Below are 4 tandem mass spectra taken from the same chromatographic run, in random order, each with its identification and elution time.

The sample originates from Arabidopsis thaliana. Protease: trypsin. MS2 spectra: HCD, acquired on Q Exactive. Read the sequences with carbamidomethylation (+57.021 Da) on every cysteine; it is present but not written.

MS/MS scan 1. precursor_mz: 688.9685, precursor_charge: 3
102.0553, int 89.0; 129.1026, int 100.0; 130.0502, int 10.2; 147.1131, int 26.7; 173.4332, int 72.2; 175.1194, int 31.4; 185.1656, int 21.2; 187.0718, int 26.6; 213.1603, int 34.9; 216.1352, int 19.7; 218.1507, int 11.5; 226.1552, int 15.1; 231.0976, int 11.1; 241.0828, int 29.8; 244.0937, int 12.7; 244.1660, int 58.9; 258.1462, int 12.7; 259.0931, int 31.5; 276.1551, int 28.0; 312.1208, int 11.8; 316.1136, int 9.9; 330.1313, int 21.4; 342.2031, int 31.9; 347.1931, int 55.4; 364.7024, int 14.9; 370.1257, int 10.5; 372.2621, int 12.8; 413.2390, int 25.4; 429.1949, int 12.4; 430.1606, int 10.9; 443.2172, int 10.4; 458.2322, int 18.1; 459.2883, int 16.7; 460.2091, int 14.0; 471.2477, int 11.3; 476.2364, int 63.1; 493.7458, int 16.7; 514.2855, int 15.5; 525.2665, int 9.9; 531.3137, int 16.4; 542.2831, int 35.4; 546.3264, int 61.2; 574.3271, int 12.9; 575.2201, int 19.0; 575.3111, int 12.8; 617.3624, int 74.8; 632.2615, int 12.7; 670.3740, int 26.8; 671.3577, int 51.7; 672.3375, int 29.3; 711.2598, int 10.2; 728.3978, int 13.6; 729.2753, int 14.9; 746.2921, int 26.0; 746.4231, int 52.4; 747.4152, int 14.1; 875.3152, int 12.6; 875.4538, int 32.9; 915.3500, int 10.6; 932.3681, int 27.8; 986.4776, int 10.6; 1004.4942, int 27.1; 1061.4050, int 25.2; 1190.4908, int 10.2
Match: KDSEDGNEGEEEEASSKPK - firm, 99%
Labelled peaks:
102.0553, int 89.0 <immonium E>; 129.1026, int 100.0 <y1-H2O>; 130.0502, int 10.2 <unknown>; 147.1131, int 26.7 <y1>; 173.4332, int 72.2 <unknown>; 175.1194, int 31.4 <unknown>; 185.1656, int 21.2 <unknown>; 187.0718, int 26.6 <unknown>; 213.1603, int 34.9 <unknown>; 216.1352, int 19.7 <a2>; 218.1507, int 11.5 <unknown>; 226.1552, int 15.1 <y2-H2O>; 231.0976, int 11.1 <unknown>; 241.0828, int 29.8 <unknown>; 244.0937, int 12.7 <unknown>; 244.1660, int 58.9 <y2>; 258.1462, int 12.7 <unknown>; 259.0931, int 31.5 <unknown>; 276.1551, int 28.0 <unknown>; 312.1208, int 11.8 <internal EEA-H2O>; 316.1136, int 9.9 <internal EGE>; 330.1313, int 21.4 <internal EEA>; 342.2031, int 31.9 <unknown>; 347.1931, int 55.4 <unknown>; 364.7024, int 14.9 <y7-H2O²⁺>; 370.1257, int 10.5 <unknown>; 372.2621, int 12.8 <y3>; 413.2390, int 25.4 <unknown>; 429.1949, int 12.4 <unknown>; 430.1606, int 10.9 <internal NEGE>; 443.2172, int 10.4 <unknown>; 458.2322, int 18.1 <unknown>; 459.2883, int 16.7 <y4>; 460.2091, int 14.0 <b4>; 471.2477, int 11.3 <unknown>; 476.2364, int 63.1 <unknown>; 493.7458, int 16.7 <y9-H2O²⁺>; 514.2855, int 15.5 <unknown>; 525.2665, int 9.9 <unknown>; 531.3137, int 16.4 <unknown>; 542.2831, int 35.4 <unknown>; 546.3264, int 61.2 <y5>; 574.3271, int 12.9 <unknown>; 575.2201, int 19.0 <b5>; 575.3111, int 12.8 <unknown>; 617.3624, int 74.8 <y6>; 632.2615, int 12.7 <b6>; 670.3740, int 26.8 <unknown>; 671.3577, int 51.7 <unknown>; 672.3375, int 29.3 <unknown>; 711.2598, int 10.2 <unknown>; 728.3978, int 13.6 <y7-H2O>; 729.2753, int 14.9 <b7-NH3>; 746.2921, int 26.0 <b7>; 746.4231, int 52.4 <unknown>; 747.4152, int 14.1 <unknown>; 875.3152, int 12.6 <unknown>; 875.4538, int 32.9 <y8>; 915.3500, int 10.6 <b9-NH3>; 932.3681, int 27.8 <b9>; 986.4776, int 10.6 <y9-H2O>; 1004.4942, int 27.1 <y9>; 1061.4050, int 25.2 <b10>; 1190.4908, int 10.2 <unknown>
Retention time: 6.2 min

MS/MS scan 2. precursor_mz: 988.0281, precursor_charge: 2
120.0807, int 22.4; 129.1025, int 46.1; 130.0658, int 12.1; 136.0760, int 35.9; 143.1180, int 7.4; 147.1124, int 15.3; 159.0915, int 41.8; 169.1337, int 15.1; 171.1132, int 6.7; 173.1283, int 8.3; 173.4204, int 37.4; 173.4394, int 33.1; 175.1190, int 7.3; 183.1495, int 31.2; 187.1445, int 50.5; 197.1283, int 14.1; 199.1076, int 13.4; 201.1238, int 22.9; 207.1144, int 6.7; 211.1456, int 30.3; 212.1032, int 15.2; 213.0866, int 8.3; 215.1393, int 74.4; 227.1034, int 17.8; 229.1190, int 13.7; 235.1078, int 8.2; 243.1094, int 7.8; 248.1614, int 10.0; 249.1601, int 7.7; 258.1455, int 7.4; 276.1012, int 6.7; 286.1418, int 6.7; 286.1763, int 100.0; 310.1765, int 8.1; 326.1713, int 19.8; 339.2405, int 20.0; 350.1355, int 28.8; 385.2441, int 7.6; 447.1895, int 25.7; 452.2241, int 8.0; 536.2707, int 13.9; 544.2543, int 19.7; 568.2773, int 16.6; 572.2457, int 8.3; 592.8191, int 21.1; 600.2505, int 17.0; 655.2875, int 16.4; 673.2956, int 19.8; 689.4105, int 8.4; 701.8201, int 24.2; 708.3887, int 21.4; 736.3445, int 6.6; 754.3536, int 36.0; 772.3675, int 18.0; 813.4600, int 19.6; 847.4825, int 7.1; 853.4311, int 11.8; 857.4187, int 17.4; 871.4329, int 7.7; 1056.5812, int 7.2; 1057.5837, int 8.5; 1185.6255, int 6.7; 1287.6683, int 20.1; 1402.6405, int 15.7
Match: SFDPIKPDIDSAVQTLTK - firm, 99%
Labelled peaks:
120.0807, int 22.4 <immonium F>; 129.1025, int 46.1 <y1-H2O>; 130.0658, int 12.1 <unknown>; 136.0760, int 35.9 <unknown>; 143.1180, int 7.4 <unknown>; 147.1124, int 15.3 <y1>; 159.0915, int 41.8 <unknown>; 169.1337, int 15.1 <unknown>; 171.1132, int 6.7 <unknown>; 173.1283, int 8.3 <unknown>; 173.4204, int 37.4 <unknown>; 173.4394, int 33.1 <unknown>; 175.1190, int 7.3 <unknown>; 183.1495, int 31.2 <unknown>; 187.1445, int 50.5 <unknown>; 197.1283, int 14.1 <unknown>; 199.1076, int 13.4 <unknown>; 201.1238, int 22.9 <unknown>; 207.1144, int 6.7 <a2>; 211.1456, int 30.3 <unknown>; 212.1032, int 15.2 <unknown>; 213.0866, int 8.3 <unknown>; 215.1393, int 74.4 <unknown>; 227.1034, int 17.8 <unknown>; 229.1190, int 13.7 <unknown>; 235.1078, int 8.2 <b2>; 243.1094, int 7.8 <unknown>; 248.1614, int 10.0 <y2>; 249.1601, int 7.7 <unknown>; 258.1455, int 7.4 <unknown>; 276.1012, int 6.7 <unknown>; 286.1418, int 6.7 <unknown>; 286.1763, int 100.0 <unknown>; 310.1765, int 8.1 <unknown>; 326.1713, int 19.8 <unknown>; 339.2405, int 20.0 <unknown>; 350.1355, int 28.8 <b3>; 385.2441, int 7.6 <unknown>; 447.1895, int 25.7 <b4>; 452.2241, int 8.0 <unknown>; 536.2707, int 13.9 <unknown>; 544.2543, int 19.7 <unknown>; 568.2773, int 16.6 <unknown>; 572.2457, int 8.3 <unknown>; 592.8191, int 21.1 <unknown>; 600.2505, int 17.0 <unknown>; 655.2875, int 16.4 <unknown>; 673.2956, int 19.8 <unknown>; 689.4105, int 8.4 <y6>; 701.8201, int 24.2 <unknown>; 708.3887, int 21.4 <y13²⁺>; 736.3445, int 6.6 <unknown>; 754.3536, int 36.0 <unknown>; 772.3675, int 18.0 <unknown>; 813.4600, int 19.6 <y15²⁺>; 847.4825, int 7.1 <y8>; 853.4311, int 11.8 <unknown>; 857.4187, int 17.4 <unknown>; 871.4329, int 7.7 <unknown>; 1056.5812, int 7.2 <unknown>; 1057.5837, int 8.5 <y10-H2O>; 1185.6255, int 6.7 <unknown>; 1287.6683, int 20.1 <y12>; 1402.6405, int 15.7 <unknown>
Retention time: 32.6 min

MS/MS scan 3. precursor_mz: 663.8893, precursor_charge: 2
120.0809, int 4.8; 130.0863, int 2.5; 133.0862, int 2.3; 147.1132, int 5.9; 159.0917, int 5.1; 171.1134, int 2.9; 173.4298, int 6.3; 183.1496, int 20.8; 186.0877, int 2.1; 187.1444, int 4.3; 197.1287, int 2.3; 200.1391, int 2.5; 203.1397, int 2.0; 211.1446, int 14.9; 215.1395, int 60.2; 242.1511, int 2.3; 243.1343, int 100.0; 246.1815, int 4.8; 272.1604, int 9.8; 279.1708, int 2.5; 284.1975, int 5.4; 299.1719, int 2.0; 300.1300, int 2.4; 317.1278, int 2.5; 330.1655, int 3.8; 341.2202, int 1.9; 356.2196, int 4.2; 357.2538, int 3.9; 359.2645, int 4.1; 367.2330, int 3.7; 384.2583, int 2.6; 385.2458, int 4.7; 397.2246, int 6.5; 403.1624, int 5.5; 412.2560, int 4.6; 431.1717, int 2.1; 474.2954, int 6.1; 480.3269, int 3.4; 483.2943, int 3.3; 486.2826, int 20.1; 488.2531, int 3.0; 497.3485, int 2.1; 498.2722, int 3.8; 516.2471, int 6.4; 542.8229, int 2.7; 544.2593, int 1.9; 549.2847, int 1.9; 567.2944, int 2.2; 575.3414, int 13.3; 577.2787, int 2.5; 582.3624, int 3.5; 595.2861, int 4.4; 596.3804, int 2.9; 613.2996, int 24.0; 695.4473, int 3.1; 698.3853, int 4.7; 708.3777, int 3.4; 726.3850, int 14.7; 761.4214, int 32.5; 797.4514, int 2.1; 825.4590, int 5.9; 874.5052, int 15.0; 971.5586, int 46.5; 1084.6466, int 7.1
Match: IELPLWTDIVK - firm, 99%
Labelled peaks:
120.0809, int 4.8 <unknown>; 130.0863, int 2.5 <y1-NH3>; 133.0862, int 2.3 <unknown>; 147.1132, int 5.9 <y1>; 159.0917, int 5.1 <immonium W>; 171.1134, int 2.9 <unknown>; 173.4298, int 6.3 <unknown>; 183.1496, int 20.8 <internal LP-CO>; 186.0877, int 2.1 <unknown>; 187.1444, int 4.3 <unknown>; 197.1287, int 2.3 <unknown>; 200.1391, int 2.5 <unknown>; 203.1397, int 2.0 <unknown>; 211.1446, int 14.9 <internal LP>; 215.1395, int 60.2 <a2>; 242.1511, int 2.3 <unknown>; 243.1343, int 100.0 <b2>; 246.1815, int 4.8 <y2>; 272.1604, int 9.8 <unknown>; 279.1708, int 2.5 <y5-H2O²⁺>; 284.1975, int 5.4 <unknown>; 299.1719, int 2.0 <unknown>; 300.1300, int 2.4 <unknown>; 317.1278, int 2.5 <unknown>; 330.1655, int 3.8 <internal TDI>; 341.2202, int 1.9 <unknown>; 356.2196, int 4.2 <b3>; 357.2538, int 3.9 <unknown>; 359.2645, int 4.1 <y3>; 367.2330, int 3.7 <unknown>; 384.2583, int 2.6 <unknown>; 385.2458, int 4.7 <unknown>; 397.2246, int 6.5 <internal PLW>; 403.1624, int 5.5 <internal WTD>; 412.2560, int 4.6 <unknown>; 431.1717, int 2.1 <unknown>; 474.2954, int 6.1 <y4>; 480.3269, int 3.4 <unknown>; 483.2943, int 3.3 <unknown>; 486.2826, int 20.1 <y8²⁺>; 488.2531, int 3.0 <unknown>; 497.3485, int 2.1 <unknown>; 498.2722, int 3.8 <internal PLWT>; 516.2471, int 6.4 <internal LWTD>; 542.8229, int 2.7 <y9²⁺>; 544.2593, int 1.9 <unknown>; 549.2847, int 1.9 <unknown>; 567.2944, int 2.2 <unknown>; 575.3414, int 13.3 <y5>; 577.2787, int 2.5 <unknown>; 582.3624, int 3.5 <unknown>; 595.2861, int 4.4 <unknown>; 596.3804, int 2.9 <unknown>; 613.2996, int 24.0 <internal PLWTD>; 695.4473, int 3.1 <unknown>; 698.3853, int 4.7 <unknown>; 708.3777, int 3.4 <unknown>; 726.3850, int 14.7 <internal PLWTDI>; 761.4214, int 32.5 <y6>; 797.4514, int 2.1 <unknown>; 825.4590, int 5.9 <unknown>; 874.5052, int 15.0 <y7>; 971.5586, int 46.5 <y8>; 1084.6466, int 7.1 <y9>
Retention time: 37.7 min

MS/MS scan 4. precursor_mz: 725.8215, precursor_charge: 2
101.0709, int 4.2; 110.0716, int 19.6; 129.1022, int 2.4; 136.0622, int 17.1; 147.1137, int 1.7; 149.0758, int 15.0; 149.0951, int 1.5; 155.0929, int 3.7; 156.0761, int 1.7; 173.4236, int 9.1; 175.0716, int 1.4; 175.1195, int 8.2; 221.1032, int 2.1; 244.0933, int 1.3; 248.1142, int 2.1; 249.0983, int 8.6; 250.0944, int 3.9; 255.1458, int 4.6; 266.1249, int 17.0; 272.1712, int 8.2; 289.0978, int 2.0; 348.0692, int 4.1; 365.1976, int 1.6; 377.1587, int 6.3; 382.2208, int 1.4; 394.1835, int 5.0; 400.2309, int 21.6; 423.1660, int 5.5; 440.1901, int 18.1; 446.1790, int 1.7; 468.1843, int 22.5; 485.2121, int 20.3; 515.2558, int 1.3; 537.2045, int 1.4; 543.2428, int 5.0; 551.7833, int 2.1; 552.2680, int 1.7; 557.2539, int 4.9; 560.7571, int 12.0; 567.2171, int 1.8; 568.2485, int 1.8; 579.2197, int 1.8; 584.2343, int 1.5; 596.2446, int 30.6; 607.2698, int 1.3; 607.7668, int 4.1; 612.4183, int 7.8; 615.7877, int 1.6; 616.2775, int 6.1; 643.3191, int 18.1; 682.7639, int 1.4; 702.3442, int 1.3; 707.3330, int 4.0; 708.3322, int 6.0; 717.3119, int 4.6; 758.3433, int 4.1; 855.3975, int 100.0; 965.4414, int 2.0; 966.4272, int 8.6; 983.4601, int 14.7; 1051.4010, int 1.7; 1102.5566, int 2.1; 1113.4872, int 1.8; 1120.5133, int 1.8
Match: SDQHQPDQDQPR - firm, 99%
Labelled peaks:
101.0709, int 4.2 <immonium Q>; 110.0716, int 19.6 <immonium H>; 129.1022, int 2.4 <unknown>; 136.0622, int 17.1 <unknown>; 147.1137, int 1.7 <unknown>; 149.0758, int 15.0 <unknown>; 149.0951, int 1.5 <unknown>; 155.0929, int 3.7 <unknown>; 156.0761, int 1.7 <unknown>; 173.4236, int 9.1 <unknown>; 175.0716, int 1.4 <a2>; 175.1195, int 8.2 <y1>; 221.1032, int 2.1 <unknown>; 244.0933, int 1.3 <internal DQ>; 248.1142, int 2.1 <unknown>; 249.0983, int 8.6 <unknown>; 250.0944, int 3.9 <unknown>; 255.1458, int 4.6 <y2-NH3>; 266.1249, int 17.0 <internal QH>; 272.1712, int 8.2 <y2>; 289.0978, int 2.0 <unknown>; 348.0692, int 4.1 <unknown>; 365.1976, int 1.6 <unknown>; 377.1587, int 6.3 <unknown>; 382.2208, int 1.4 <y3-H2O>; 394.1835, int 5.0 <internal QHQ>; 400.2309, int 21.6 <y3>; 423.1660, int 5.5 <unknown>; 440.1901, int 18.1 <a4>; 446.1790, int 1.7 <unknown>; 468.1843, int 22.5 <b4>; 485.2121, int 20.3 <unknown>; 515.2558, int 1.3 <y4>; 537.2045, int 1.4 <unknown>; 543.2428, int 5.0 <unknown>; 551.7833, int 2.1 <unknown>; 552.2680, int 1.7 <unknown>; 557.2539, int 4.9 <unknown>; 560.7571, int 12.0 <y9²⁺>; 567.2171, int 1.8 <unknown>; 568.2485, int 1.8 <a5>; 579.2197, int 1.8 <b5-NH3>; 584.2343, int 1.5 <internal PDQDQ>; 596.2446, int 30.6 <b5>; 607.2698, int 1.3 <unknown>; 607.7668, int 4.1 <unknown>; 612.4183, int 7.8 <unknown>; 615.7877, int 1.6 <y10-H2O²⁺>; 616.2775, int 6.1 <y10-NH3²⁺>; 643.3191, int 18.1 <y5>; 682.7639, int 1.4 <unknown>; 702.3442, int 1.3 <unknown>; 707.3330, int 4.0 <unknown>; 708.3322, int 6.0 <unknown>; 717.3119, int 4.6 <parent-NH3²⁺>; 758.3433, int 4.1 <y6>; 855.3975, int 100.0 <y7>; 965.4414, int 2.0 <y8-H2O>; 966.4272, int 8.6 <y8-NH3>; 983.4601, int 14.7 <y8>; 1051.4010, int 1.7 <b9>; 1102.5566, int 2.1 <unknown>; 1113.4872, int 1.8 <unknown>; 1120.5133, int 1.8 <y9>
Retention time: 5.5 min